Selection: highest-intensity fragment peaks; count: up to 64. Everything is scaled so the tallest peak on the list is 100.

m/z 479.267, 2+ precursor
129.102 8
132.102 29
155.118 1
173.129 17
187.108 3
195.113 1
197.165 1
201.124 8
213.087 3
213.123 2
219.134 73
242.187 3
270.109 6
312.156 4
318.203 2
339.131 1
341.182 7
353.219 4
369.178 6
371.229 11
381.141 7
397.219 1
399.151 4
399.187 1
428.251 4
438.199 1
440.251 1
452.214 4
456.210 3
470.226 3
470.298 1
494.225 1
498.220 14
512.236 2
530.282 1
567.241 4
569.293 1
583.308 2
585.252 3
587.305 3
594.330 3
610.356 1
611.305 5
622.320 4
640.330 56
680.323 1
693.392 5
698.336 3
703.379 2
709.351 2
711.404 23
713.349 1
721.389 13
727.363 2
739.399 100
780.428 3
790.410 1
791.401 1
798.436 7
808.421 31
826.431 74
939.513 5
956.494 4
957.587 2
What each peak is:
* 132.102 = y1 +L
* 219.134 = y2 +S
* 318.203 = y3 +V
* 530.282 = y5 +PD
* 587.305 = y6 +G
* 242.187 = b2 +KL
* 371.229 = b3 +E
* 428.251 = b4 +G
* 640.330 = b6 +PD
* 739.399 = b7 +V
* 826.431 = b8 +S
* 201.124 = y2-H2O
* 569.293 = y6-H2O
* 698.336 = y7-H2O
* 353.219 = b3-H2O
* 622.320 = b6-H2O
* 312.156 = b6-NH3^2
* 721.389 = b7-H2O
* 808.421 = b8-H2O
* 711.404 = a7
* 798.436 = a8
* 187.108 = VS internal
* 213.087 = PD internal
* 270.109 = GPD internal
* 369.178 = GPDV internal
* 399.151 = EGPD internal
* 399.187 = PDVS internal
Rank 1: KLEGPDVSL
How sure: confident, 99%
PTMs: none; Share of listed intensity explained: 79%; Bond coverage: 6 of 8; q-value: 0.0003; Organism: Homo sapiens; Observed mass: 956.519 Da

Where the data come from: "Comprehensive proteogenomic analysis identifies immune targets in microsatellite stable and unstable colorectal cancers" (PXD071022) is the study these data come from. The sample is from Homo sapiens. The sample: material: primary tumor tissue (colon); clinical group: mucinous adenocarcinoma; extract: HLA class I peptides (W6/32 immunoprecipitation). No digest: the peptides were measured without adding a protease. The data come from Orbitrap Ascend.